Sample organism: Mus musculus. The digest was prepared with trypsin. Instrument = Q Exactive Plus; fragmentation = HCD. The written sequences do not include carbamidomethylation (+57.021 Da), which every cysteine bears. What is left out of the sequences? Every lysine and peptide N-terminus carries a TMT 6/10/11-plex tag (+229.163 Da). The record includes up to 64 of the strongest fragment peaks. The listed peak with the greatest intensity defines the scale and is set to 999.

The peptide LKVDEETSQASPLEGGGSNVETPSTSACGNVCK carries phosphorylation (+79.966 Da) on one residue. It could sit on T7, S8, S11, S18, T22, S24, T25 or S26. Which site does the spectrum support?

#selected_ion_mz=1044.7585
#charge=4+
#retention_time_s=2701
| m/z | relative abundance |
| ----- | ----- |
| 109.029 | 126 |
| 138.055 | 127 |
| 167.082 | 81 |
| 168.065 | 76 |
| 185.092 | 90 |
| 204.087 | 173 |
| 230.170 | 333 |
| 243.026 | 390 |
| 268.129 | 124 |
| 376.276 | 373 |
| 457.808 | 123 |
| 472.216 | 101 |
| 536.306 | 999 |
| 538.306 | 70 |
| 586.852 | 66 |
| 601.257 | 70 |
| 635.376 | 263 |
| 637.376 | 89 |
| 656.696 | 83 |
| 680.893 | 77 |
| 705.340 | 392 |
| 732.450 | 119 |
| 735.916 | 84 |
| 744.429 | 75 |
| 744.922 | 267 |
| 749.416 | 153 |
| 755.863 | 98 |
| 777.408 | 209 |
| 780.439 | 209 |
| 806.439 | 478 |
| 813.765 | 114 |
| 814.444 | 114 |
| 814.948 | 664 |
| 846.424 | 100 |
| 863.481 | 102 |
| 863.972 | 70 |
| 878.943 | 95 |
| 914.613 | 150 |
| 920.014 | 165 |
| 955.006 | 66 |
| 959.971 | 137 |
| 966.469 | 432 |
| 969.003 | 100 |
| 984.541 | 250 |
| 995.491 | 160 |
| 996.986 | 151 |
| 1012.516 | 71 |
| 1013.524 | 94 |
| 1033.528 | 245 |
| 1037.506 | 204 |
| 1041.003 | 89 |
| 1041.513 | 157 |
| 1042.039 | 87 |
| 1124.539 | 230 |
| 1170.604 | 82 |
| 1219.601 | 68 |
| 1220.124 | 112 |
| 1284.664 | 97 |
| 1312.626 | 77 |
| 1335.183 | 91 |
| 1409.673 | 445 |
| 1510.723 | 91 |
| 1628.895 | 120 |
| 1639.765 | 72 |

A modification at S11 accounts for b8^2+ at 680.893, b9^2+ at 744.922 and b10^2+ at 780.439, whereas one at S8 does not. The observation of b7^2+ at 637.376, b9^2+ at 744.922 and b10^2+ at 780.439 is consistent with S11 and inconsistent with T7. A modification at S11 accounts for b13^2+ at 969.003 and b14^2+ at 1033.528, whereas one at S18 does not. The modification is assigned to S11: LKVDEETSQAS(+79.97)PLEGGGSNVETPSTSACGNVCK.

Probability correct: 98%
Identified fragments:
y2: 536.306
b11-98^2+: 814.948
y5: 806.439
y11: 1409.673
y6: 966.469
y11^2+: 705.340
y1: 376.276
tag ion: 230.170
b9^2+: 744.922
y3: 635.376
b14-98^2+: 984.541
b14^2+: 1033.528
y8: 1124.539
b10^2+: 780.439
y7: 1037.506
b13-98^2+: 920.014
y4: 749.416
b4: 914.613
b4^2+: 457.808
b11-98: 1628.895
b12-98^2+: 863.481
b13^2+: 969.003
y12^2+: 755.863
b21-98^2+: 1284.664
y12: 1510.723
b22-98^2+: 1335.183
internal-PS: 185.092
b7^2+: 637.376
b9-18^2+: 735.916
b19-98^2+: 1170.604
internal-PS-18: 167.082
y10: 1312.626
b8^2+: 680.893
y13: 1639.765
b19^2+: 1219.601
b6^2+: 586.852